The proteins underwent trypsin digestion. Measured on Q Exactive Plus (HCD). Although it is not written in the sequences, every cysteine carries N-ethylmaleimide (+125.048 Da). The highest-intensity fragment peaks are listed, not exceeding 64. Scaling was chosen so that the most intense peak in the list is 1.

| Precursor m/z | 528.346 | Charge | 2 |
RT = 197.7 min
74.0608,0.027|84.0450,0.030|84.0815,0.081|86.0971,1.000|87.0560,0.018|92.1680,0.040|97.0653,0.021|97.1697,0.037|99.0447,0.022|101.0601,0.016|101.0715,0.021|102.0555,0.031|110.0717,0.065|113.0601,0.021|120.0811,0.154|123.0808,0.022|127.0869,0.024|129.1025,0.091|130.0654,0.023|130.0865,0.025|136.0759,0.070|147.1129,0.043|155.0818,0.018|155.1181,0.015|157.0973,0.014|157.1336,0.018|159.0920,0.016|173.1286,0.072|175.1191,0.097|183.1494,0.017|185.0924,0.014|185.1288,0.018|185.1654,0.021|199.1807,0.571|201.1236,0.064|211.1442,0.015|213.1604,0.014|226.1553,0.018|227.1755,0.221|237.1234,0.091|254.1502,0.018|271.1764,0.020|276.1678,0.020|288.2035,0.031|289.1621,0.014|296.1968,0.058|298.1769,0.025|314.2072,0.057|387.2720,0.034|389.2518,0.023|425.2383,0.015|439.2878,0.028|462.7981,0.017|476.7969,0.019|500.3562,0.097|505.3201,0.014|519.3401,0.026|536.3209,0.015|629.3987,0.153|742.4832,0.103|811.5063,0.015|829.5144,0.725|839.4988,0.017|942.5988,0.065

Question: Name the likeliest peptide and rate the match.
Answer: LLSLELVLR (near certain)

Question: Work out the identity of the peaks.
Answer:
175.1191	y1
288.2035	y2
387.2720	y3
500.3562	y4
629.3987	y5
742.4832	y6
829.5144	y7
942.5988	y8
227.1755	b2
314.2072	b3
271.1764	y2-NH3
811.5063	y7-H2O
462.7981	y8-H2O 2+
296.1968	b3-H2O
199.1807	a2
519.3401	precursor-H2O 2+
173.1286	internal-LS-CO
185.1654	internal-LV-CO
201.1236	internal-LS
213.1604	internal-LV
84.0450	imm E-H2O
86.0971	imm L/I
102.0555	imm E